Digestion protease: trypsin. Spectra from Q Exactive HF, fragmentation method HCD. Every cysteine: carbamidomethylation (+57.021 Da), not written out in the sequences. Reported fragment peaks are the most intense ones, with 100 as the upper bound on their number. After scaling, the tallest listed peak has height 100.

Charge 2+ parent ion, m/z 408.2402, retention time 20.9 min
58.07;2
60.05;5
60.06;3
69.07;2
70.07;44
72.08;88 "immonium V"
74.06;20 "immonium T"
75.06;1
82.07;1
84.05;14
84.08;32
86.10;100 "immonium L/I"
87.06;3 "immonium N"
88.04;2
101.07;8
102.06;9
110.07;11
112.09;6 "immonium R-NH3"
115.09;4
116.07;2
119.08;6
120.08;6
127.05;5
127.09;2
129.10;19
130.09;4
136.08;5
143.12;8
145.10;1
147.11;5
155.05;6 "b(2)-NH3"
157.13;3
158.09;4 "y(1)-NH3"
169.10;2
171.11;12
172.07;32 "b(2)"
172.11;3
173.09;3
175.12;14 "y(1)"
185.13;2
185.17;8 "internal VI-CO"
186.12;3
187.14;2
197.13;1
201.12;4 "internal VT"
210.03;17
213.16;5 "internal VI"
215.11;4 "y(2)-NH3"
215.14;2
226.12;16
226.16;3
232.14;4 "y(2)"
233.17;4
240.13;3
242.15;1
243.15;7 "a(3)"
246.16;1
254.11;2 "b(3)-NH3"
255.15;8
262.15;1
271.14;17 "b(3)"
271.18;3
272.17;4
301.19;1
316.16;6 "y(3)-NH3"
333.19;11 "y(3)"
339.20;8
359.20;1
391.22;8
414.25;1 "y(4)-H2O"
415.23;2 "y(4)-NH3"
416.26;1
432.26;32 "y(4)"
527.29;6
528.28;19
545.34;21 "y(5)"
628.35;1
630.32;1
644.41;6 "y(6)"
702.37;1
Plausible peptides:
1. GNVIVTGR - 0.99
Monoisotopic mass: 814.4661 Da
Precursor error: -0.3 ppm
Share of listed intensity explained: 54%
Bond coverage: 6 of 7
Precursor neutral mass: 814.466 Da
Residues whose order the peaks leave open: G1-N2